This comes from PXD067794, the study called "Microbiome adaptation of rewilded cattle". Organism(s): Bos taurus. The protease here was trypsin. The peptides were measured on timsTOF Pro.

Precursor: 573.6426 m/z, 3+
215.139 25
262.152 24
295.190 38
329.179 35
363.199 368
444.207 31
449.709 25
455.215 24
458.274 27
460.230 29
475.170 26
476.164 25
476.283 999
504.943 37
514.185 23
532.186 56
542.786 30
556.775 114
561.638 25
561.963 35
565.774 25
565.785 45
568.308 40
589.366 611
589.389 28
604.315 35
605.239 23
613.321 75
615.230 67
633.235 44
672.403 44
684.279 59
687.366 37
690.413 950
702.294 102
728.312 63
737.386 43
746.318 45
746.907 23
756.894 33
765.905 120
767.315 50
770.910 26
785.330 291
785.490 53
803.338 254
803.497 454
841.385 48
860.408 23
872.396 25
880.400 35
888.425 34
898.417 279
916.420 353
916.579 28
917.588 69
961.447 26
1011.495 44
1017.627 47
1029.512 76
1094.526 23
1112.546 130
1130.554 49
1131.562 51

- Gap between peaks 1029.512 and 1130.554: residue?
  Observed 101.042, residue mass 101.048, matched to threonine (T).

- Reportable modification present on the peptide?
  No, nothing to report.

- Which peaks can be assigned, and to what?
  262.152 = y2+, 363.199 = y3+, 476.283 = y4+, 589.366 = y5+, 295.190 = y5++, 690.413 = y6+, 803.497 = y7+, 916.579 = y8+, 1017.627 = y9+, 329.179 = b4+, 444.207 = b5+, 702.294 = b7+, 803.338 = b8+, 916.420 = b9+, 1029.512 = b10+, 1130.554 = b11+, 458.274 = y4-H2O+, 672.403 = y6-H2O+, 785.490 = y7-H2O+, 687.366 = y12-NH3++, 737.386 = y13-H2O++, 765.905 = y14-H2O++, 684.279 = b7-H2O+, 785.330 = b8-H2O+, 898.417 = b9-H2O+, 1011.495 = b10-H2O+, 1112.546 = b11-H2O+, 888.425 = a9+, 215.139 = int. TI, 475.170 = int. TDEE, 1131.562 = b11+ isotope

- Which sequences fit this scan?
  {"GLGTDEETILTLLTSR": 0.99}

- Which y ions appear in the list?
  y2, y3, y4, y5, y6, y7, y8 and y9.

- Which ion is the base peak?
  The peak at m/z 476.283 belongs to y4+, i.e. the last 4 residues (LTSR), charge 1+.

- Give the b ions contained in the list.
  b4, b5, b7, b8, b9, b10 and b11.

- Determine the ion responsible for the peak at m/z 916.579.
  m/z 916.579 is assigned as y8+, that is, the last 8 residues (ILTLLTSR), charge 1+.